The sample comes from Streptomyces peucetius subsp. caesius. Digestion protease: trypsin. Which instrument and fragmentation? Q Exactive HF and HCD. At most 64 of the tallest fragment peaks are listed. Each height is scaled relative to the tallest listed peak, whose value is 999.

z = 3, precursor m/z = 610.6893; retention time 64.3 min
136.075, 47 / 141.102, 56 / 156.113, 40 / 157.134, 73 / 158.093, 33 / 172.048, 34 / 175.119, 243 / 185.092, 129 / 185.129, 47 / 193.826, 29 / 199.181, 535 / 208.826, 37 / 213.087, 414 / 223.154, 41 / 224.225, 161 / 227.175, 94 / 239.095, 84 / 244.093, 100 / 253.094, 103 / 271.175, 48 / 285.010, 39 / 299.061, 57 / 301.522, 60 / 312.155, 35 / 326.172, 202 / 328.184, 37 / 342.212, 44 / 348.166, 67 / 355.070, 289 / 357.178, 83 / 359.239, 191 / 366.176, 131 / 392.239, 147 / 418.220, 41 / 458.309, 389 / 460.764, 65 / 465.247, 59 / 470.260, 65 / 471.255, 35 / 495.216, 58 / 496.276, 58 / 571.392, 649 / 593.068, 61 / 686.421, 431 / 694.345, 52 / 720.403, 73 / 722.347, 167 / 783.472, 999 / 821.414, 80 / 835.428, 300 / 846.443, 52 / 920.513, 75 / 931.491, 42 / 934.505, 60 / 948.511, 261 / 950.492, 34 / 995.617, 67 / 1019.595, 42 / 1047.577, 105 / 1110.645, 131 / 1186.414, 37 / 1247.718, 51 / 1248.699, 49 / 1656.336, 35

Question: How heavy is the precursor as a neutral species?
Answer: Neutral mass: 1829.046 Da; formula: (m/z − 1.00728) × 3.

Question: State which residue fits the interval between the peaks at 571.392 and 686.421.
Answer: Observed difference: 115.029. Matching residue: aspartate (D). Residue mass: 115.027.

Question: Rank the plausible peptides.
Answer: LINELHDLVPDIVAIR (prob. 0.99)

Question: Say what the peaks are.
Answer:
175.119 → y1
359.239 → y3
458.309 → y4
571.392 → y5
686.421 → y6
783.472 → y7
392.239 → y7++
995.617 → y9
1110.645 → y10
1247.718 → y11
227.175 → b2
470.260 → b4
720.403 → b6
835.428 → b7
418.220 → b7++
948.511 → b8
1047.577 → b9
158.093 → y1-NH3
271.175 → y2-NH3
342.212 → y3-NH3
931.491 → b8-NH3
199.181 → a2
920.513 → a8
157.134 → int. AI-CO
185.092 → int. PD-CO
185.129 → int. AI
213.087 → int. PD
244.093 → int. NE
253.094 → int. HD
312.155 → int. VPD
326.172 → int. PDI
328.184 → int. DLV
357.178 → int. INE
366.176 → int. LHD
465.247 → int. HDLV
495.216 → int. ELHD
496.276 → int. PDIVA

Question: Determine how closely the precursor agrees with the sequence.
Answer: The theoretical value, m/z 610.6876, yields a relative error of +2.7 ppm.

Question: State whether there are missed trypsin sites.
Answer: Zero.

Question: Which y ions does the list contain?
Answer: y1, y3, y4, y5, y6, y7, y9, y10 and y11.